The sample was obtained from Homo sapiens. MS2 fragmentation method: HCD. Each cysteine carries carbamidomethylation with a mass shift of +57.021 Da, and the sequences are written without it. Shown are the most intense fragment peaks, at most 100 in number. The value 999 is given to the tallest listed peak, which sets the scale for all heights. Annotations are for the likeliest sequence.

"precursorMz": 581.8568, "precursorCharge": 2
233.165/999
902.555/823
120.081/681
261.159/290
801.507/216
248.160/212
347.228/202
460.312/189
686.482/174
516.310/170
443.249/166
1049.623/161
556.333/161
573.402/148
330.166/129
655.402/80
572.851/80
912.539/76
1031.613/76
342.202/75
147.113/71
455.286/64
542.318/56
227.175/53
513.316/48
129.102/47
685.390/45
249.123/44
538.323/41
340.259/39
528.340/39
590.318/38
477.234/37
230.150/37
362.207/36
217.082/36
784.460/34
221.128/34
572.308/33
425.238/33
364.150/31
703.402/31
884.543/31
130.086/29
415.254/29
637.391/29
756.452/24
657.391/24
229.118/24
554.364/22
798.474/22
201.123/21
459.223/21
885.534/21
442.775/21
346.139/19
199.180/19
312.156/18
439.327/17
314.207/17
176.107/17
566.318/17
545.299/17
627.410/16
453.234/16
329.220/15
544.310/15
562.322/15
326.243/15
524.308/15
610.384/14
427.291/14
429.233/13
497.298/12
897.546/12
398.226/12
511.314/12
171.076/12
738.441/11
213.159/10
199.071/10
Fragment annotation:
147.11,y1+ +K
248.16,y2+ +T
347.23,y3+ +V
460.31,y4+ +L
573.40,y5+ +L
686.48,y6+ +L
801.51,y7+ +D
902.56,y8+ +T
1049.62,y9+ +F
261.16,b2+ +LF
362.21,b3+ +T
477.23,b4+ +D
590.32,b5+ +L
703.40,b6+ +L
129.10,y1-H2O+
130.09,y1-NH3+
230.15,y2-H2O+
329.22,y3-H2O+
884.54,y8-H2O+
885.53,y8-NH3+
442.78,y8-H2O++
1031.61,y9-H2O+
516.31,y9-H2O++
459.22,b4-H2O+
572.31,b5-H2O+
685.39,b6-H2O+
798.47,b7-H2O+
897.55,b8-H2O+
233.17,a2+
562.32,a5+
572.85,prec-H2O++
199.07,int(TD-H2O)
199.18,int(LL-CO)
201.12,int(VT)
213.16,int(LV)
217.08,int(TD)
221.13,int(FT-CO)
227.18,int(LL)
229.12,int(DL)
249.12,int(FT)
312.16,int(TDL-H2O)
314.21,int(LVT)
326.24,int(LLV)
330.17,int(TDL)
340.26,int(LLL)
342.20,int(DLL)
346.14,int(FTD-H2O)
364.15,int(FTD)
427.29,int(LLVT)
439.33,int(LLLV)
443.25,int(TDLL)
455.29,int(DLLL)
120.08,imm F
Candidate sequences:
1) LFTDLLLVTK (confidence 0.99)
Mass error: -1.6 ppm
Backbone bonds with an ion: 9 of 9